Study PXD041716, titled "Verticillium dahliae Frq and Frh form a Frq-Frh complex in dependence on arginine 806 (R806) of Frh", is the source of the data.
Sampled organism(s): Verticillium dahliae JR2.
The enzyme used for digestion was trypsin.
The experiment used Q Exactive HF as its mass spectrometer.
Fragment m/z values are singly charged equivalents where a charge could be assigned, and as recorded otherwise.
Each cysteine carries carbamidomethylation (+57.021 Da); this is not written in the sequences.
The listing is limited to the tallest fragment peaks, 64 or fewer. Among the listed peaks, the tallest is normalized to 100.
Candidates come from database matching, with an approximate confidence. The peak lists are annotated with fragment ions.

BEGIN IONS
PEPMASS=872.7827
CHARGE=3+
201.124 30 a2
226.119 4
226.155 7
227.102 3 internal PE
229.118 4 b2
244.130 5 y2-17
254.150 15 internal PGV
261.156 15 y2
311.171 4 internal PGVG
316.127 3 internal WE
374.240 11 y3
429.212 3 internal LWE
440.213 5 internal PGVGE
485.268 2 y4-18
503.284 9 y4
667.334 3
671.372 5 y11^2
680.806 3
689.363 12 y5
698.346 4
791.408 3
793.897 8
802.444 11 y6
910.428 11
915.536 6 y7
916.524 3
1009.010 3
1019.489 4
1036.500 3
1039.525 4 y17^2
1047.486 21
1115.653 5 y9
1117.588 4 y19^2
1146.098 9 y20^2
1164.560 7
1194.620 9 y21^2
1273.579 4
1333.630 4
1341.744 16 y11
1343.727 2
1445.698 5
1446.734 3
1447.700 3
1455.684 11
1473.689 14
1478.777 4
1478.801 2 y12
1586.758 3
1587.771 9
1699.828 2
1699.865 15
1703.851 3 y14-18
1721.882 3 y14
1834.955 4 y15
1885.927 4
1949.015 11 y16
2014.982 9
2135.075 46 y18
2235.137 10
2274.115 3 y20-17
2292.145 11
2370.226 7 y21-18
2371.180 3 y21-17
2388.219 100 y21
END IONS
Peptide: DIPGVGENLQDHPESIILWELNK, 99%
Modifications: none | Chemical formula: C117H182N30O38 | Calculated monoisotopic mass: 2615.3231 Da | Precursor mass error: +1.2 ppm | Matched intensity: 65% | Cleavages seen: 17 of 22 | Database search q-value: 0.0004 | Protein: Glucose-methanol-choline oxidoreductase N-terminal domain-containing protein (BJF96_g7313, A0A2J8FBV7) | Position in protein: 294-316 | Organism: Verticillium dahliae | Neutral mass: 2615.326 Da | Residues whose order the peaks leave open: D1-I2, Q10-D11, P13-E14, S15-I16, N22-K23